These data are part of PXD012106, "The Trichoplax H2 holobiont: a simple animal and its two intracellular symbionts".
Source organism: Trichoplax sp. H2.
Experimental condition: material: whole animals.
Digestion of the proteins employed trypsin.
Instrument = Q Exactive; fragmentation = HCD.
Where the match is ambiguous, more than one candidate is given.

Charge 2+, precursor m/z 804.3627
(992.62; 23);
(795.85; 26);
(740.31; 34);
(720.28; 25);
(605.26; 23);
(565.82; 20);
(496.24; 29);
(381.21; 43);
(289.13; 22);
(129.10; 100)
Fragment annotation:
y3: 381.21
y4: 496.24
y12^2: 740.31
b2: 289.13
b5: 605.26
b6: 720.28
y1-18: 129.10
prec-17^2: 795.85
Best candidate: KC(cam)C(cam)GVDTYKDYAK (99%)
Modified residues: carbamidomethylation on C2 and carbamidomethylation on C3
Mass error: -0.7 ppm
Matched intensity: 88%
Bonds covered: 6 of 12
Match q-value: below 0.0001
Observed mass: 1606.711 Da
Residues the ladder does not order: C3-V5, T7-K9, Y11-K13